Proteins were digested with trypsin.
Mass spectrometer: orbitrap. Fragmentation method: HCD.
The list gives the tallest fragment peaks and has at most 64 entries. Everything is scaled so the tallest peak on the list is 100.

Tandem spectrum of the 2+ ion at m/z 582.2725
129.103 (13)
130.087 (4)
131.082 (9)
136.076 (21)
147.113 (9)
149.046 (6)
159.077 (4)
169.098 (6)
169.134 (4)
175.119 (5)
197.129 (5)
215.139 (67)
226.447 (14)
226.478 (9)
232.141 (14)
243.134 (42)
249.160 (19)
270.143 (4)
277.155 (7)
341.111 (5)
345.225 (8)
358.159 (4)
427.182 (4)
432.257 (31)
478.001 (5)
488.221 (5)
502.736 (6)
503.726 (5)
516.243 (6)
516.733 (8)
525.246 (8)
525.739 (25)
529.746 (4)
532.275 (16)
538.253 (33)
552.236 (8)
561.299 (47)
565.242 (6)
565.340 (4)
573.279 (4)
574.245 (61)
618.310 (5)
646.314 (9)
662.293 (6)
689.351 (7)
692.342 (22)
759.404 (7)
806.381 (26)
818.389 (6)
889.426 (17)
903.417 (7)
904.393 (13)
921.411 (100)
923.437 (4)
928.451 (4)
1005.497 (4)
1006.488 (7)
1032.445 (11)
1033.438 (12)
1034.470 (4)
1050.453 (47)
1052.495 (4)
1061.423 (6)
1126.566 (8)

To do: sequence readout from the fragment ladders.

Taking the precursor at m/z 582.2725 with its charge of 2+, we get a neutral mass of 1162.530 Da.

y ladder, starting at 19.018 for water plus a proton, read from the C-terminus:
y1 175.119: +156.101 = R
y2 232.141: +57.022 = G
y3 345.225: +113.084 = L/I
y4 432.257: +87.032 = S
y5 561.299: +129.042 = E
y6 692.342: +131.043 = M
y7 806.381: +114.039 = N
y8 921.411: +115.030 = D
y9 1050.453: +129.042 = E
Subtracting the last y ion from MH+: 113.08 = L/I

The b series is read from the N-terminus and starts from a proton (1.007):
b2 243.134: +242.127 = a gap (could be E + L/I, or K + N, in either order)
b3 358.159: +115.025 = D

Matched peptide: IEDNMESIGR. Calculated mass: 1162.529 Da. The steps do not tell L from I, so the letters chosen there are not shown by the ladders.

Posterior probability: 99%
Labelled peaks:
175.119: y1
215.139: a2
232.141: y2
243.134: b2
345.225: y3
358.159: b3
432.257: y4
561.299: y5
692.342: y6
806.381: y7
921.411: y8
1032.445: y9-18
1050.453: y9